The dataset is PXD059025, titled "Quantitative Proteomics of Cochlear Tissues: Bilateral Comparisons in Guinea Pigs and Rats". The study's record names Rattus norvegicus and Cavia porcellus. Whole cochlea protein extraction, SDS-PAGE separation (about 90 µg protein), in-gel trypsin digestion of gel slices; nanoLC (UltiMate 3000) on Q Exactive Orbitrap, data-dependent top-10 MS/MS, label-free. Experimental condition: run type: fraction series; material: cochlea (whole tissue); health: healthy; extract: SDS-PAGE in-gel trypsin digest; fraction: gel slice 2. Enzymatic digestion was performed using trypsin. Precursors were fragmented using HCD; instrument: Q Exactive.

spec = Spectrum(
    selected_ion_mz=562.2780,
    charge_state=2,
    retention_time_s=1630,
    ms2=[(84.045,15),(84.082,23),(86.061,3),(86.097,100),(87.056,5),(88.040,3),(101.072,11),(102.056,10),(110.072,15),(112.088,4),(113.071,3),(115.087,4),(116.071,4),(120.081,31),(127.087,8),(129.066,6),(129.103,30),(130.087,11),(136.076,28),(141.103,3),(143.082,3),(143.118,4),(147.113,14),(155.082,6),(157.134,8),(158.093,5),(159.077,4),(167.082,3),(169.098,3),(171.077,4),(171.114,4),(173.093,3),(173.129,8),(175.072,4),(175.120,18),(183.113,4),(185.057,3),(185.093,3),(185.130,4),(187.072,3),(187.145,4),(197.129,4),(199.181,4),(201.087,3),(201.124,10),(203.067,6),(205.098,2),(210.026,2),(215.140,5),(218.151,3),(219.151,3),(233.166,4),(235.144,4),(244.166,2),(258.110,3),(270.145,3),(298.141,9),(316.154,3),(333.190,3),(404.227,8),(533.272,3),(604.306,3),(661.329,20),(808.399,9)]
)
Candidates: {"DSLFGAEAGTR": "very strong, 99%"}
Elemental formula: C47H74N14O18
Monoisotopic mass: 1122.5306 Da
Precursor mass error: +9.7 ppm
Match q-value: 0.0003
Source protein: Collagen alpha-1(XIV) chain (COL14A1, A0A286XTG1)
Position in protein: 1122-1132
Organism: Cavia porcellus
Precursor neutral mass: 1122.541 Da
Order taken from the database: D1-S2, G9-T10
Ion assignments:
86.097: imm L/I
120.081: imm F
661.329: y7+
175.120: y1+
84.045: imm E-H2O
101.072: internal GA-CO
102.056: imm E
201.124: internal SL
298.141: b3-H2O+
808.399: y8+
404.227: y4+
173.129: internal SL-CO
203.067: b2+
129.066: internal GA
158.093: y1-NH3+
175.072: a2+
112.088: imm R-NH3
159.077: internal GT
183.113: internal SL-H2O
533.272: y5+
173.093: internal AE-CO
604.306: y6+
258.110: internal GAE
88.040: a1+
185.057: b2-H2O+
201.087: internal AE
316.154: b3+
333.190: y3+
205.098: internal FG